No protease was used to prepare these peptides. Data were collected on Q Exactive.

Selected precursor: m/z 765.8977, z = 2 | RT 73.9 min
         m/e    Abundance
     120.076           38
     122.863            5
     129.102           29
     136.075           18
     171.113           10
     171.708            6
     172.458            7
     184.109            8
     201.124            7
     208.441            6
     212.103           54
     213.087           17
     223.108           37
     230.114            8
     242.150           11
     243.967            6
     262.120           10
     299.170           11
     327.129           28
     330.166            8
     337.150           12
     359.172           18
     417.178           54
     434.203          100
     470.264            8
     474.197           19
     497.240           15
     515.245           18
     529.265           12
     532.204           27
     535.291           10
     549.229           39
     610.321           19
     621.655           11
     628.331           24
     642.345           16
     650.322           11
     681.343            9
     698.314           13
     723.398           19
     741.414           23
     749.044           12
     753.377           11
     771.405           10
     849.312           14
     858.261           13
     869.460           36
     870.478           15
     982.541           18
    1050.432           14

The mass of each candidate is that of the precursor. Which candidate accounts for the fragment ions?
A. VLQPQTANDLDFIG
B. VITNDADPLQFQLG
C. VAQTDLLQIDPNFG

C, VAQTDLLQIDPNFG. Per candidate, the matched b and y ions number 0 for A, 0 for B and 9 for C.

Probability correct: 99%
Matched peaks: {"y4": 434.203, "internal-PN": 212.103, "y4-NH3": 417.178, "y5": 549.229, "y2": 223.108, "internal-DPN": 327.129, "y5-NH3": 532.204, "b6": 628.331, "b7": 741.414, "b6-H2O": 610.321, "internal-DPNF": 474.197, "b7-H2O": 723.398, "b5": 515.245, "internal-PNF": 359.172, "internal-DP": 213.087, "b5-H2O": 497.240, "y3": 337.150, "internal-LQ": 242.150, "b3": 299.170, "internal-NF": 262.120, "b2": 171.113, "internal-PN-CO": 184.109, "internal-TDL": 330.166, "internal-QT": 230.114}